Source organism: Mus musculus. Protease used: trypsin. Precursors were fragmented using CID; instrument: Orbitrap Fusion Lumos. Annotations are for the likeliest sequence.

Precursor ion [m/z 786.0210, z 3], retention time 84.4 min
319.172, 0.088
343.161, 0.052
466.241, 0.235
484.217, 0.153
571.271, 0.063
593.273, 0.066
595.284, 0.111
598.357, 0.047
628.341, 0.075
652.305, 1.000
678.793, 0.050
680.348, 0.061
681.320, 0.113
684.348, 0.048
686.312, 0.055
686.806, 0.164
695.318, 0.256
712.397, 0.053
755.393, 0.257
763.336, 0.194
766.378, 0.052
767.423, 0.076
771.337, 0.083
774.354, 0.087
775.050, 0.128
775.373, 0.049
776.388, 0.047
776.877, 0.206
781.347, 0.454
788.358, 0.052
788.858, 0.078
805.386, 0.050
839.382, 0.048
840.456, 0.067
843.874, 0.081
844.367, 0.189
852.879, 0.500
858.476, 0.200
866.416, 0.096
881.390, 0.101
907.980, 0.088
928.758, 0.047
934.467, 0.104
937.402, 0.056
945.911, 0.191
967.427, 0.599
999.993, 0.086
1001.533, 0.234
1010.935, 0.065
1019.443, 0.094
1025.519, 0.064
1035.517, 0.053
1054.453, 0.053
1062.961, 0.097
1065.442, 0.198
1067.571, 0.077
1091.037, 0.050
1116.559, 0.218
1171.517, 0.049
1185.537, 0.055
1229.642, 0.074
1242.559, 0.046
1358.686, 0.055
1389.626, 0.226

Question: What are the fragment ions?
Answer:
* 319.172 = y_3
* 466.241 = y_4
* 595.284 = y_5
* 652.305 = y_6
* 781.347 = y_7
* 967.427 = y_8
* 484.217 = y_8++
* 1171.517 = y_10
* 1065.442 = y_18++
* 598.357 = b_5
* 712.397 = b_6
* 840.456 = b_7
* 1185.537 = b_10
* 593.273 = b_10++
* 1242.559 = b_11
* 1389.626 = b_12
* 695.318 = b_12++
* 788.358 = b_13++
* 852.879 = b_14++
* 881.390 = b_15++
* 945.911 = b_16++
* 1019.443 = b_17++
* 1062.961 = b_18++
* 763.336 = y_7-H2O
* 686.312 = b_12-H2O++
* 686.806 = b_12-NH3++
* 843.874 = b_14-H2O++
* 844.367 = b_14-NH3++
* 937.402 = b_16-NH3++
* 1010.935 = b_17-NH3++
* 1054.453 = b_18-NH3++
* 788.858 = b_13++ iso1

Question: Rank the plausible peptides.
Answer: ILNKENQDDDGFWEGEFSGR, high, 99%

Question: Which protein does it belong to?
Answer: F-BAR and double SH3 domains protein 2 (Fchsd2, Q3USJ8), residues 596 to 615.

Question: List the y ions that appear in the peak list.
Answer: y3, y4, y5, y6, y7, y8, y10 and y18.